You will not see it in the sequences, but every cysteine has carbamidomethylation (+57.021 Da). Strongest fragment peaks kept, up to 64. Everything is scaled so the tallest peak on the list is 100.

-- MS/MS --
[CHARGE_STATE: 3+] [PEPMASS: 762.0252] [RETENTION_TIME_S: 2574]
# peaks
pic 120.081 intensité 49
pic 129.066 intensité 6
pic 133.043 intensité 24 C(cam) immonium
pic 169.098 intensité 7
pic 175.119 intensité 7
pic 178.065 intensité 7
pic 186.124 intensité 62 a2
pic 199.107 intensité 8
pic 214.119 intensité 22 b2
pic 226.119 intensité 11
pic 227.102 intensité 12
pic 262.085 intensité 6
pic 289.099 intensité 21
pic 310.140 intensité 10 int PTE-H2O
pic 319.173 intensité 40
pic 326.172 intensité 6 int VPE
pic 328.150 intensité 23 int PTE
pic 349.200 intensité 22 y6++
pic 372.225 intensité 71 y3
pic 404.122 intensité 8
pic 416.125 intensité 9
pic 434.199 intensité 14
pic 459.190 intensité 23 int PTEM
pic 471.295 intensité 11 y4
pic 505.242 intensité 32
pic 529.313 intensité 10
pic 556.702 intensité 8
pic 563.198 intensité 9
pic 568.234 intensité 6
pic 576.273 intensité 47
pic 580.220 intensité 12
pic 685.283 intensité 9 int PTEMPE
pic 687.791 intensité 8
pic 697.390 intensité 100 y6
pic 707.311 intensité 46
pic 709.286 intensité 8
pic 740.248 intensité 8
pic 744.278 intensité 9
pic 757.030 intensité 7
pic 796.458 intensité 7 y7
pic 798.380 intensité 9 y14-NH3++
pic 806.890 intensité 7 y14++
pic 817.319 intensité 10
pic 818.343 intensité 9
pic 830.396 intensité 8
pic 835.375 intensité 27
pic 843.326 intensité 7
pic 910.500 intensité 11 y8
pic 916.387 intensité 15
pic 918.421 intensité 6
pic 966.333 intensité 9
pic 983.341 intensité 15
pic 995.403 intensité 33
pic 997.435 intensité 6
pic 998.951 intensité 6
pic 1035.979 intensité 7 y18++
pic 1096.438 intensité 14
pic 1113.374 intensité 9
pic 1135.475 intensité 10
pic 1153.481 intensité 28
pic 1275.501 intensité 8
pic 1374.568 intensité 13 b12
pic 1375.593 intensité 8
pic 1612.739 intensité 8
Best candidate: NVPTEMPETCSQNVPEVPQK, probable
Modifications: only the fixed ones; Molecular formula: C95H154N26O35S2; Calculated monoisotopic mass: 2283.0511 Da; Error: +1.2 ppm; Explained intensity: 40%; Cleavages seen: 7 of 19; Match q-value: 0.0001; Protein match: SAM and SH3 domain-containing protein 1 (Sash1, P59808); Organism: Mus musculus
Likely interfering peptide: QCSGFCENFGTCQMAADGSR, 3+, precursor 761.63. Ions: y1 175.119, b2 289.099, y3 319.173, y4 434.199, y6 576.273, b5 580.220, y7 707.311, b6 740.248, y8 835.375, b8 983.341, y9 995.403, y11 1153.481

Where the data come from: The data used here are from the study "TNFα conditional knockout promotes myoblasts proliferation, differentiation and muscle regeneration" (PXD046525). The sample under study is from Mus musculus. Experimental condition: material: primary myoblasts; genotype: floxed control (Tnf flox); time: 2 days differentiation; extract: cytoplasmic protein fraction. Enzyme used for proteolysis: trypsin. Run on Orbitrap Exploris 480, fragmented with HCD.